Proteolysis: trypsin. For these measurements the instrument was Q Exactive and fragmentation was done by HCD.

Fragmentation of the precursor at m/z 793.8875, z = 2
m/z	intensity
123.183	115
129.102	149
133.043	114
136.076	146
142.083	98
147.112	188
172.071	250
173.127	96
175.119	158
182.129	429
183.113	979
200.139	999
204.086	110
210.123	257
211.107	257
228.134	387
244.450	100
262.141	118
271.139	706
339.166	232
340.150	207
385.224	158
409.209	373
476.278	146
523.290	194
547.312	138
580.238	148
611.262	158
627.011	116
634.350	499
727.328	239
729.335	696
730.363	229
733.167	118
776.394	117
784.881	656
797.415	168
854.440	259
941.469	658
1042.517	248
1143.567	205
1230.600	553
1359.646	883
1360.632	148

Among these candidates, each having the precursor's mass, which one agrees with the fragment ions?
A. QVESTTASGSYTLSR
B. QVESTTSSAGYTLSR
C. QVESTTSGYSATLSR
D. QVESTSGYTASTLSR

Choice C (QVESTTSGYSATLSR). Matched b and y fragment ions: 8 for A, 9 for B, 12 for C and 8 for D.

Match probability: 0.99
Annotation:
200.139  a2
1359.646  y13
941.469  y9
784.881  prec-18^2+
1230.600  y12
634.350  y6
228.134  b2
854.440  y8
211.107  b2-17
210.123  b2-18
1042.517  y10
339.166  b3-18
340.150  b3-17
1143.567  y11
797.415  y7
175.119  y1
136.076  imm. Y
476.278  y4
547.312  y5